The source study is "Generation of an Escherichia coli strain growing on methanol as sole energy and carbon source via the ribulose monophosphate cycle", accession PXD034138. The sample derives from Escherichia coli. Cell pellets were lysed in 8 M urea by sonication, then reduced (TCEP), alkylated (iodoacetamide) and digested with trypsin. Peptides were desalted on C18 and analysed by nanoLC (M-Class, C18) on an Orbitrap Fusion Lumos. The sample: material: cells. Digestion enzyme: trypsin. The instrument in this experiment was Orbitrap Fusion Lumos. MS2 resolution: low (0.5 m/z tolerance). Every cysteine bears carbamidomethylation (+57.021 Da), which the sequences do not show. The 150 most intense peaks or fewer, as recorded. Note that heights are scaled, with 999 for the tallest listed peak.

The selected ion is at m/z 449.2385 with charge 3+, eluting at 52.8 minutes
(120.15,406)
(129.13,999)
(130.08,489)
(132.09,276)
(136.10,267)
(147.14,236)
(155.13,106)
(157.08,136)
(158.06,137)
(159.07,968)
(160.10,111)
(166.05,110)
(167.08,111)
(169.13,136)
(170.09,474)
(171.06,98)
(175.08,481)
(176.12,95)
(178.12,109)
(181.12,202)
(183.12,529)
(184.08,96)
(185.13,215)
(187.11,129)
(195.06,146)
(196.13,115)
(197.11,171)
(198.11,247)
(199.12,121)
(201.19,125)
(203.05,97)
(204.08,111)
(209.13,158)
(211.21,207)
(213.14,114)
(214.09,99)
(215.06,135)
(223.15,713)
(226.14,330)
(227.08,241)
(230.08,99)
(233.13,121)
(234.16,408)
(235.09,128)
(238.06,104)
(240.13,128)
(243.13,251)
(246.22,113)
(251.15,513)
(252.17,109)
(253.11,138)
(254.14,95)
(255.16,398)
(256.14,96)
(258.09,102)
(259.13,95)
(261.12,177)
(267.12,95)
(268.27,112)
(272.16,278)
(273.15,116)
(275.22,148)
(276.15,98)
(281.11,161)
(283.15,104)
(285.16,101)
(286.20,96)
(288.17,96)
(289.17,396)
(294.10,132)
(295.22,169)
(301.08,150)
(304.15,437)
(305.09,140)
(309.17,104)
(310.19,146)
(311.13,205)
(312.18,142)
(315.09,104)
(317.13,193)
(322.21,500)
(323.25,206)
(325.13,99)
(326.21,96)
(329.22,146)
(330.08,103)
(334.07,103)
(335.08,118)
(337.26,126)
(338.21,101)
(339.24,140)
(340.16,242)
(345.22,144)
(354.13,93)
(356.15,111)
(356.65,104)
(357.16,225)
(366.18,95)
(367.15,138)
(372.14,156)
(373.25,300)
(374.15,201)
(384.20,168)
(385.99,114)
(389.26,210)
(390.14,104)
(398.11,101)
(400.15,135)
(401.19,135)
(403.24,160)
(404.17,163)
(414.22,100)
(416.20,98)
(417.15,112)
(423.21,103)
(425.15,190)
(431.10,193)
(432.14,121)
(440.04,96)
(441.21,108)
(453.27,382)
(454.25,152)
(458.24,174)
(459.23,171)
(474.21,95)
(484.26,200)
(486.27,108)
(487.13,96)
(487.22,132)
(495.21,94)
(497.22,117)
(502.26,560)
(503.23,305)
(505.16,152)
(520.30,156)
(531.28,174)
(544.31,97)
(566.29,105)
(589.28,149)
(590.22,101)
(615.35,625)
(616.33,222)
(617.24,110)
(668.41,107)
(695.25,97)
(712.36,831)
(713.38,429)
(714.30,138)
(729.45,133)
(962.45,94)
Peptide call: QPNKFVAAWER [75%]
Fragment ions: 120.15 imm(F); 159.07 imm(W); 175.08 y1; 226.14 b2; 304.15 y2; 340.16 b3; 615.35 b5; 616.33 b5+i